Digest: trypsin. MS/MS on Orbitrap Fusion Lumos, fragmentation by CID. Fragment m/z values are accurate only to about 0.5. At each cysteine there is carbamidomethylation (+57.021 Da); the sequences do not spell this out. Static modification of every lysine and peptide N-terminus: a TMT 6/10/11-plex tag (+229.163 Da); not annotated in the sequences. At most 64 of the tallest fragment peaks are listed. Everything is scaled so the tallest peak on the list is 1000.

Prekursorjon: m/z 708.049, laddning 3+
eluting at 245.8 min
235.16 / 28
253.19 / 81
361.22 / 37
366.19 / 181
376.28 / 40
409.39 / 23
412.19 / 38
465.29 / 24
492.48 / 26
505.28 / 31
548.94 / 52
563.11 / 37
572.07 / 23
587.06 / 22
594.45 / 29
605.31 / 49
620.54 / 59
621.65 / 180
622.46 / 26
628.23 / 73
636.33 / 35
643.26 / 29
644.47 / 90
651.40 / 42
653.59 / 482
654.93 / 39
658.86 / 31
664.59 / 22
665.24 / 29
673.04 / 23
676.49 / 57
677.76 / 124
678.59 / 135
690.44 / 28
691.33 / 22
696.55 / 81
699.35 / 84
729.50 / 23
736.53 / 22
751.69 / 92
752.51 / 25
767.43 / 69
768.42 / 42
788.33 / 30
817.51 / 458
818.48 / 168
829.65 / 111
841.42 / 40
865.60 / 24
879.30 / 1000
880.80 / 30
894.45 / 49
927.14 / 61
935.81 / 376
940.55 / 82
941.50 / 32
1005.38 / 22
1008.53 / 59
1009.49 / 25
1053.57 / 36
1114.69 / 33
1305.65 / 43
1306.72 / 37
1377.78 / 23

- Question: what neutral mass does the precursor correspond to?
  Result 2121.125 Da; calc: (m/z − 1.00728) × 3.

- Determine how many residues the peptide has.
  17 residues long.

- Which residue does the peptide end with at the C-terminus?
  It is histidine (H).

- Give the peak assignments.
  253.19 y2
366.19 y3
465.29 y4
594.45 y5
651.40 y6
894.45 y8
1008.53 y9
1305.65 y12
653.59 y12++
361.22 b1
605.31 b3
817.51 b5
1114.69 b8
736.53 b11++
829.65 b13++
879.30 b14++
935.81 b15++
235.16 y2-H2O
690.44 y7-H2O
644.47 y12-H2O++
699.35 b10-H2O++ or b10-NH3++
818.48 b5 13C
1009.49 y9 13C
1306.72 y12 13C

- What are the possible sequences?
  MPFVIPSINWGGEVIPH
Probability correct: 99%
Not ruled out: none

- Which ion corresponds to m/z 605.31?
  For m/z 605.31, the assignment is b3: the first 3 residues (MPF), charge 1+.

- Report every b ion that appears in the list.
  b1, b3, b5, b8, b11, b13, b14 and b15.

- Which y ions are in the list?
  y2, y3, y4, y5, y6, y8, y9 and y12.

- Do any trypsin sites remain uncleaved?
  It has none.